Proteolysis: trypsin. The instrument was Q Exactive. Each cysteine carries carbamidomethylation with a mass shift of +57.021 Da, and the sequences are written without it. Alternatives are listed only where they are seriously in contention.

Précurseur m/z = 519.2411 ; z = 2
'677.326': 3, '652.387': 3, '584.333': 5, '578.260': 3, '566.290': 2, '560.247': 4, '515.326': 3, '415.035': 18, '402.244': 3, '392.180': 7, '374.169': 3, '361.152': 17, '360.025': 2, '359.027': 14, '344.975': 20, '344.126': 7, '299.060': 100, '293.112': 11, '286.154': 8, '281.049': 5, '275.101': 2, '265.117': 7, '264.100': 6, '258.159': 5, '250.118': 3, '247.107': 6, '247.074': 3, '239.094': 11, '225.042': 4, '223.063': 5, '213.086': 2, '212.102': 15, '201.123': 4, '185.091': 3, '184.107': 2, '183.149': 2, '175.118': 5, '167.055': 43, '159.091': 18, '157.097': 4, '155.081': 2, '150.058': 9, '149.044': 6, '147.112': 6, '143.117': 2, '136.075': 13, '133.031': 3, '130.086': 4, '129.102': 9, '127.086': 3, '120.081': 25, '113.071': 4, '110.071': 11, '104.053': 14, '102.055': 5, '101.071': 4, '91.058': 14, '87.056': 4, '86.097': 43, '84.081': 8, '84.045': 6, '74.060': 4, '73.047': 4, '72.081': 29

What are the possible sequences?
1. EYVWVPNM | 0.99

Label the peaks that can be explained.
imm V at 72.081; imm E-H2O at 84.045; imm N at 87.056; a1 at 102.055; imm M at 104.053; imm Y at 136.075; y1 at 150.058; imm W at 159.091; y2-NH3 at 247.074; y2 at 264.100; a2 at 265.117; b2-H2O at 275.101; b2 at 293.112; y3-NH3 at 344.126; y3 at 361.152; b3-H2O at 374.169; b3 at 392.180; b4-H2O at 560.247; b4 at 578.260; b5 at 677.326

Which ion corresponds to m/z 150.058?
The peak at m/z 150.058 is assigned to y1, which represents the last residue (M), charge 1+.

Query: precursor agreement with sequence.
Using the theoretical m/z of 519.2417, one obtains an error of -1.1 ppm.

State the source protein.
Beta-2-microglobulin (LOC115595308, A0A671TNM3), residues 109 to 116.

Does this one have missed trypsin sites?
Zero missed sites.